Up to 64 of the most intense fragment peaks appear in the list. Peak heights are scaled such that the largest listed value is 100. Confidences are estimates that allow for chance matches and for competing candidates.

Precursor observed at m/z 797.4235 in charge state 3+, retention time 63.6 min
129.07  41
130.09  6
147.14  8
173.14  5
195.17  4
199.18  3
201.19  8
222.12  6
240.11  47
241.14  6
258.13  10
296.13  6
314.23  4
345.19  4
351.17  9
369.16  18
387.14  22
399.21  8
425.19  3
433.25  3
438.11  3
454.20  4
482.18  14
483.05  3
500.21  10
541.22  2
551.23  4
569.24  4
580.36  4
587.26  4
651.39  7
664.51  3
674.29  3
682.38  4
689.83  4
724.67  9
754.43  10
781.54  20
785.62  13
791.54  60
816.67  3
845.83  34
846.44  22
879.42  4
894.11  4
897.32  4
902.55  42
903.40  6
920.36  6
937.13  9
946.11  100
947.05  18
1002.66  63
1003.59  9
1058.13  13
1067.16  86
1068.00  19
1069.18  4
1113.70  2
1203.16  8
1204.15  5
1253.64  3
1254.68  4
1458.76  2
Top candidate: EKELSIELANIRDEVAFNTAK (0.99)
Mods: none
Formula: C104H172N28O36
Backbone bonds with an ion: 13 of 20
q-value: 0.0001
From protein: Microtubule-associated tumor suppressor candidate 2 homolog (Mtus2, Q3UHD3)
Location: 1031-1051
Species: Mus musculus
Measured neutral mass: 2389.249 Da
Order not fixed by the main ion series: A9-D13, E14-V15, N18-A20
Explained peaks:
129.07: y1-18
147.14: y1
201.19: y2-17
240.11: b2-18
258.13: b2
351.17: b6(2+)
369.16: b3-18
387.14: b3
433.25: y4
482.18: b4-18
483.05: b4-18+i
500.21: b4
569.24: b5-18
580.36: y5
587.26: b5
651.39: y6
682.38: b6-18
724.67: y13(2+)
754.43: y20(3+)
781.54: y14(2+)
791.54: precursor-18(3+)
845.83: y15(2+)
879.42: y8
902.55: y16(2+)
937.13: y17-18(2+)
946.11: y17(2+)
1002.66: y18(2+)
1058.13: y19-18(2+)
1067.16: y19(2+)
1113.70: b20-18(2+)

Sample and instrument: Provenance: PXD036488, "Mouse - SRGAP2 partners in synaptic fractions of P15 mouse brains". Organism of origin: Mus musculus. enzyme=trypsin. Measured on Orbitrap Fusion (HCD). Fragment tolerance: 0.5 m/z.